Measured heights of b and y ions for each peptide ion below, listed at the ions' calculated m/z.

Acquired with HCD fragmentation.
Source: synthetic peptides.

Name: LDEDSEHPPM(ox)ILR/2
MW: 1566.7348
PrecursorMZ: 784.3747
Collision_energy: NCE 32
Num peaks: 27
175.119 16 y1
229.118 12 b2
288.203 4 y2
358.161 5 b3
371.718 10 y6(2+)
401.287 4 y3
440.247 13 y7(2+)
473.188 7 b4
548.284 9 y9(2+)
560.220 5 b5
584.235 2 b10(2+)
605.798 7 y10(2+)
645.375 12 y5
670.319 16 y11(2+)
689.262 7 b6
727.833 6 y12(2+)
742.428 100 y6
826.321 45 b7
879.487 14 y7
923.374 4 b8
1008.530 2 y8
1095.562 2 y9
1167.462 1 b10
1210.589 1 y10
1280.546 2 b11
1339.631 1 y11
1393.630 1 b12

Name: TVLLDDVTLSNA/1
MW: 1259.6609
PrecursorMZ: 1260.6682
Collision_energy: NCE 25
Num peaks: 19
201.123 13 b2
204.098 3 y2
291.130 10 y3
314.207 37 b3
404.214 5 y4
427.292 25 b4
505.262 16 y5
542.318 30 b5
604.330 8 y6
657.345 100 b6
719.357 3 y7
756.414 73 b7
834.384 3 y8
857.461 71 b8
947.468 7 y9
970.546 33 b9
1057.578 21 b10
1060.552 7 y10
1171.620 5 b11

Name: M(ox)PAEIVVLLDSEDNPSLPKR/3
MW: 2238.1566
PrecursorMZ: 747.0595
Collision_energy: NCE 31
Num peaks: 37
175.119 27 y1
245.095 24 b2
303.214 3 y2
316.133 15 b3
349.221 36 y6(2+)
400.267 81 y3
406.243 12 y7(2+)
445.175 21 b4
463.756 6 y8(2+)
513.351 12 y4
528.278 7 y9(2+)
558.259 25 b5
571.794 15 y10(2+)
600.383 20 y5
629.307 13 y11(2+)
657.328 47 b6
685.849 21 y12(2+)
697.436 100 y6
742.391 23 y13(2+)
756.396 72 b7
791.925 15 y14(2+)
811.478 40 y7
841.460 21 y15(2+)
869.480 37 b8
898.002 7 y16(2+)
926.505 34 y8
962.523 12 y17(2+)
982.564 13 b9
998.042 8 y18(2+)
1046.568 8 y19(2+)
1055.548 18 y9
1097.591 4 b10
1142.580 32 y10
1257.607 43 y11
1370.691 23 y12
1483.775 15 y13
1582.844 6 y14